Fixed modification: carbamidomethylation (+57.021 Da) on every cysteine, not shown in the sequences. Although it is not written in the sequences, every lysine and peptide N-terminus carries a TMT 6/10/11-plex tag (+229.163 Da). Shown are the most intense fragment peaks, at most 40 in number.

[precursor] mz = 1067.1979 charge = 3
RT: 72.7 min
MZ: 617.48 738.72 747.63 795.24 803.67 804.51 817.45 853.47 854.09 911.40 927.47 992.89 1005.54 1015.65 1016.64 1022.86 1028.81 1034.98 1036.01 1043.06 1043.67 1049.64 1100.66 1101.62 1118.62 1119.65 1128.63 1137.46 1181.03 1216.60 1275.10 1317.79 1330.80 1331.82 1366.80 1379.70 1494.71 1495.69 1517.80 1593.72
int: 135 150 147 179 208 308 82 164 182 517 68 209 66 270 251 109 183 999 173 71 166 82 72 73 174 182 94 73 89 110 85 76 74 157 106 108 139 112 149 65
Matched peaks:
y9: 927.47
y12 +TST: 1216.60
y13 +Y: 1379.70
y14 +D: 1494.71
y15 +V: 1593.72
b11 2+: 747.63
b13 2+ +LV: 853.47
b14 2+ +D: 911.40
b15 2+ +Y: 992.89
b16 2+ +T: 1043.06
b18 2+ +ST: 1137.46
b19 2+ +S: 1181.03
b21 2+ +ST: 1275.10
b23 2+ +GG: 1331.82
y12-H3PO4: 1118.62
prec-H3PO4 3+: 1034.98
y14 isotope: 1495.69
Plausible peptides:
- KVTGTEGSSSTLVDYTSTSSTGGS(ph)PVR [60%]
- KVTGTEGSSSTLVDYTSTSS(ph)TGGSPVR [10%]
- KVTGTEGSSSTLVDYTSTS(ph)STGGSPVR [5%]
- KVTGTEGSSSTLVDYTSTSST(ph)GGSPVR [5%]
Positional isomers that this scan does not fully resolve.

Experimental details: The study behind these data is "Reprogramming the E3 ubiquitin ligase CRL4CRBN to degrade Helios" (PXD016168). The sample was sourced from Homo sapiens. Sample conditions: run type: fraction series; strain: Jurkat; material: cells; health: T-cell acute lymphoblastic leukemia cell line; time: 4 hours; tmt channels: vehicle (DMSO) x3, ALV1 1 µM, ALV2 1 µM; fraction: 16. Enzyme: trypsin. Fragmentation was carried out by CID, with Orbitrap Fusion Lumos as the instrument. Expect fragment mass errors of up to 0.5 m/z.